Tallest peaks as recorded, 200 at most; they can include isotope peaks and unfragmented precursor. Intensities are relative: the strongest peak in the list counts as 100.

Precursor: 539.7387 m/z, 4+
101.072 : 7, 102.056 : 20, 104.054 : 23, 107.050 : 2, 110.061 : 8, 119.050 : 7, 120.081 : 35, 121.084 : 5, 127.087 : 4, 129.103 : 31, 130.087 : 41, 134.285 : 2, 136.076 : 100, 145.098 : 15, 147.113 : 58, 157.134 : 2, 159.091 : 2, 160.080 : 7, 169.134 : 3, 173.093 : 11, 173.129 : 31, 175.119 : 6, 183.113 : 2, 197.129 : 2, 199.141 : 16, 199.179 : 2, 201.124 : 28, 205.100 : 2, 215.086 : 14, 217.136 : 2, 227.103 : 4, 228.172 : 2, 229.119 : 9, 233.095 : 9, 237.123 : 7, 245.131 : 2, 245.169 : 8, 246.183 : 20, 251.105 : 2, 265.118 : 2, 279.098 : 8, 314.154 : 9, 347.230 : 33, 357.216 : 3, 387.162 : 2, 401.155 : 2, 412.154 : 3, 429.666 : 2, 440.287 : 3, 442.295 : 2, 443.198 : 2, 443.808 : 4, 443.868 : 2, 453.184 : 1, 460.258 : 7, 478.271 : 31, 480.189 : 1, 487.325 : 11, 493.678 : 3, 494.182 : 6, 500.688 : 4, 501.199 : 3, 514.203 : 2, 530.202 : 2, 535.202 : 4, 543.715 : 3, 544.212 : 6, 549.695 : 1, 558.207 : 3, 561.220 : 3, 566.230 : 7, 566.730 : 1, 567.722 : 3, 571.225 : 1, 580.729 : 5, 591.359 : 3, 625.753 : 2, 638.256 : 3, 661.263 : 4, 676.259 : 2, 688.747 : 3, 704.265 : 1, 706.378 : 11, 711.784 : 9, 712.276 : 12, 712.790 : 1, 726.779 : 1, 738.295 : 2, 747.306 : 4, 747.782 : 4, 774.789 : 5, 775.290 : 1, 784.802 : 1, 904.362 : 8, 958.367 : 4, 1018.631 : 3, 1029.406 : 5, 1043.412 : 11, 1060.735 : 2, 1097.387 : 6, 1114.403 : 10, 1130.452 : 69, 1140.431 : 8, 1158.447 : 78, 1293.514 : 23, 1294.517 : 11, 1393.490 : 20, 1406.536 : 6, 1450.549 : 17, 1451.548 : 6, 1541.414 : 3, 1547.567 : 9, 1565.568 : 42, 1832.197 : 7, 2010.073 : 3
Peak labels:
- 147.113: y_1+
- 246.183: y_2+
- 347.230: y_3+
- 478.271: y_4+
- 591.359: y_5+
- 706.378: y_6+
- 173.093: b_2+
- 1029.406: b_9+
- 1158.447: b_10+
- 1450.549: b_12+
- 1565.568: b_13+
- 129.103: y_1-H2O+
- 130.087: y_1-NH3+
- 228.172: y_2-H2O+
- 460.258: y_4-H2O+
- 1140.431: b_10-H2O+
- 1547.567: b_13-H2O+
- 145.098: a_2+
- 1130.452: a_10+
- 173.129: TV-CO internal
- 183.113: TV-H2O internal
- 201.124: TV internal
- 205.100: MT-CO internal
- 215.086: MT-H2O internal
- 217.136: LM-CO internal
- 227.103: PE internal
- 229.119: DL internal
- 233.095: MT internal
- 237.123: TY-CO internal
- 245.131: LM internal
- 265.118: TY internal
- 101.072: immonium Q
- 102.056: immonium E
- 104.054: immonium M
- 136.076: immonium Y
- 1451.548: b_12+ isotope
Proposed peptide: ATYDLAQMPEYEDLMTVK plus a calcium ion in place of two protons (+37.947 Da), site not determined (confidence 90%)
Protein match: 4-hydroxybutyryl-CoA dehydratase/vinylacetyl-CoA-Delta-isomerase (HMPREF9195_01869, A0AA87NQI7) | Protein positions: 45-62 | Measured neutral mass: 2154.926 Da

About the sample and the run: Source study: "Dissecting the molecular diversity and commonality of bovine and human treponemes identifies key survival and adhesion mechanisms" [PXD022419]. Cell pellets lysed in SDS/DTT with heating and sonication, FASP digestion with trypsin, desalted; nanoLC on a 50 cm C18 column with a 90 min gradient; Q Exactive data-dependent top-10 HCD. Sample conditions: material: cell pellet. Enzyme: trypsin. The instrument in this experiment was Q Exactive.